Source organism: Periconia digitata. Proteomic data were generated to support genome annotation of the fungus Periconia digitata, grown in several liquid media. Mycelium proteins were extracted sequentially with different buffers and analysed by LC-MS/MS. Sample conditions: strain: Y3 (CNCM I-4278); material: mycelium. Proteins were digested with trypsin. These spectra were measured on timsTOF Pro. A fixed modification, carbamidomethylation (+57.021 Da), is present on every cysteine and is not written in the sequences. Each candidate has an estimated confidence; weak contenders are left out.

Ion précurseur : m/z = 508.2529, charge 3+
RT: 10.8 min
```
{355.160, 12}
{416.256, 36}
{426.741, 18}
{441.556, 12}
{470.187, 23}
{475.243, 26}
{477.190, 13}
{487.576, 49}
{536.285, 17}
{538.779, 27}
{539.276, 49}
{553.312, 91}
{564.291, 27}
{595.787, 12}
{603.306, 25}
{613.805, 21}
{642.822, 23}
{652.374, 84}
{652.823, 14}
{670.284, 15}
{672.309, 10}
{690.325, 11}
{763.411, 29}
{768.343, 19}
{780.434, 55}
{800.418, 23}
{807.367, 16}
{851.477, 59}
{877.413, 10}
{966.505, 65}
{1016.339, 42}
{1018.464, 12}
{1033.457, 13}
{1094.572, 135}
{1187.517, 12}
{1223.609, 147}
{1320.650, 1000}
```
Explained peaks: y3 at 416.26 | y4 at 553.31 | y5 at 652.37 | y6 at 780.43 | y7 at 851.48 | y8 at 966.51 | y9 at 1094.57 | y10 at 1223.61 | y11 at 1320.65 | y4-NH3 at 536.29 | y6-NH3 at 763.41 | y8-NH3++ at 475.24 | y9-H2O++ at 538.78 | y9-NH3++ at 539.28 | y10-H2O++ at 603.31 | int PEQ at 355.16 | int PEQD at 470.19
Candidates:
1. TTPEQDAQVHQLR (prob. 0.99)
Elemental formula: C63H103N21O23
Calculated mass: 1521.7536 Da
Precursor error: -11.0 ppm
Intensity explained: 83%
Bond coverage: 9 of 12
Protein: CRAL-TRIO domain-containing protein (PDIGIT_LOCUS12139, A0A9W4UQL7)
Peptide ends: one end was not made by the enzyme
Residues the ladder does not order: Q11-R13